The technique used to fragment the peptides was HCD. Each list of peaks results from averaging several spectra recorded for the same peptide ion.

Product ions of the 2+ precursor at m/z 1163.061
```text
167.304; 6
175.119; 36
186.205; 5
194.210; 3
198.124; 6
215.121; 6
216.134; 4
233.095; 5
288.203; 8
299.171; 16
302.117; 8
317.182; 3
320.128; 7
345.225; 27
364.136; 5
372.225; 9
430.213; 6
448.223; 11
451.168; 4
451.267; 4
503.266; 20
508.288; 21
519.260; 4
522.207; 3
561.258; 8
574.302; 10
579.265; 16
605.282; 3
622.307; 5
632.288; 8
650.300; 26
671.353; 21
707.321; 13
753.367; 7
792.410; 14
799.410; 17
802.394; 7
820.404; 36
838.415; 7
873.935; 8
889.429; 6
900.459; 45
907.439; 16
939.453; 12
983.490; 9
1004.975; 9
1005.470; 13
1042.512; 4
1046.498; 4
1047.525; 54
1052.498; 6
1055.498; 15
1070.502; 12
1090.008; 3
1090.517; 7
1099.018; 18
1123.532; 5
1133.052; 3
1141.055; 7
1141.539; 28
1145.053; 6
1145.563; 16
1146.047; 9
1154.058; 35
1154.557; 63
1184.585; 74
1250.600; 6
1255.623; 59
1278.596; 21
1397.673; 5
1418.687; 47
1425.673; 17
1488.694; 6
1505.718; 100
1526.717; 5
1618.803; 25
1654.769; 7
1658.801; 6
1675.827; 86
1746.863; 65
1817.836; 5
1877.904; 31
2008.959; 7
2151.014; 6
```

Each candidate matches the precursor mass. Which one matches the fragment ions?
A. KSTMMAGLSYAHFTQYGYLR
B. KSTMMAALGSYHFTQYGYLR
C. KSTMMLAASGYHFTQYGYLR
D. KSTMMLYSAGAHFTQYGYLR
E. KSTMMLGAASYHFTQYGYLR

Final answer: A, KSTMMAGLSYAHFTQYGYLR.

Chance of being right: 0.99
Ions assigned: y_1 (175.119) | b_2-H2O (198.124) | b_2 (216.134) | int TM (233.095) | y_2 (288.203) | b_3-H2O (299.171) | int STM-H2O (302.117) | b_3 (317.182) | int STM (320.128) | int TMM (364.136) | b_4-H2O (430.213) | b_4 (448.223) | int STMM (451.168) | y_3 (451.267) | y_4 (508.288) | b_5-H2O (561.258) | b_5 (579.265) | a_6 (622.307) | b_6-H2O (632.288) | b_6 (650.300) | y_5 (671.353) | b_7 (707.321) | y_12++ (753.367) | a_8 (792.410) | y_6 (799.410) | b_8-H2O (802.394) | b_8 (820.404) | y_14++ (838.415) | y_15++ (873.935) | b_9-H2O (889.429) | y_7 (900.459) | b_9 (907.439) | y_16++ (939.453) | y_17++ (1004.975) | y_17++ iso1 (1005.470) | a_10 (1042.512) | y_18-H2O++ (1046.498) | y_8 (1047.525) | b_10-H2O (1052.498) | y_18++ (1055.498) | b_10 (1070.502) | y_19-H2O++ (1090.008) | y_19-H2O++ iso1 (1090.517) | y_19++ (1099.018) | b_11-H2O (1123.532) | b_11 (1141.539) | precursor-H2O++ (1154.058) | precursor-NH3++ (1154.557) | y_9 (1184.585) | a_12 (1250.600) | y_10 (1255.623) | b_12 (1278.596) | a_13 (1397.673) | y_11 (1418.687) | b_13 (1425.673) | y_12-NH3 (1488.694) | y_12 (1505.718) | b_14 (1526.717) | y_13 (1618.803) | b_15 (1654.769) | y_14-NH3 (1658.801) | y_14 (1675.827) | y_15 (1746.863) | b_16 (1817.836) | y_16 (1877.904) | y_17 (2008.959) | b_19 (2151.014)